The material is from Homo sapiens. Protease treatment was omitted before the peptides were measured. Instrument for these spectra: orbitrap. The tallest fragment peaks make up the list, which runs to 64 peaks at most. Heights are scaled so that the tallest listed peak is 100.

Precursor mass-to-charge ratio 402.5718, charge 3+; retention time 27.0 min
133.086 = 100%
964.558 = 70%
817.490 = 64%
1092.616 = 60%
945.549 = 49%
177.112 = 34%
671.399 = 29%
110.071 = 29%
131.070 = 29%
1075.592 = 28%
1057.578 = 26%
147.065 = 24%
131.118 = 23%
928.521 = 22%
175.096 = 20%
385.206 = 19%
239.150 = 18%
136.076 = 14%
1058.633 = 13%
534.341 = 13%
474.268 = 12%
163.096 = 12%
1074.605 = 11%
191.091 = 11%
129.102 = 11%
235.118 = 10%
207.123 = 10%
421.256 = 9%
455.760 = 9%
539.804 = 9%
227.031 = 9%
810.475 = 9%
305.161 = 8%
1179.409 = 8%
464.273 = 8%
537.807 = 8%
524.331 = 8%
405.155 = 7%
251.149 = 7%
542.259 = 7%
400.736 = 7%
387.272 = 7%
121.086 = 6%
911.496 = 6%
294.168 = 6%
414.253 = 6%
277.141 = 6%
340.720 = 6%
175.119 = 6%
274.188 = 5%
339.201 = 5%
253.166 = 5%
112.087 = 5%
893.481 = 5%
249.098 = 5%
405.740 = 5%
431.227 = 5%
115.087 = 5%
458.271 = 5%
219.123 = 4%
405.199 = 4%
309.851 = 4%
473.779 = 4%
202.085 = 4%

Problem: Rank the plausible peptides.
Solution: LQHRHIVRF
Estimated probability: 0.99

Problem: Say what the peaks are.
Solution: 110.071: imm(H); 112.087: imm(R-NH3); 305.161: y2-NH3; 405.740: y6-NH3++; 414.253: y6++; 421.256: y3; 431.227: internal HRH; 474.268: y7-NH3++; 534.341: y4; 671.399: y5; 810.475: y6-NH3; 964.558: y7; 1075.592: y8-NH3; 1092.616: y8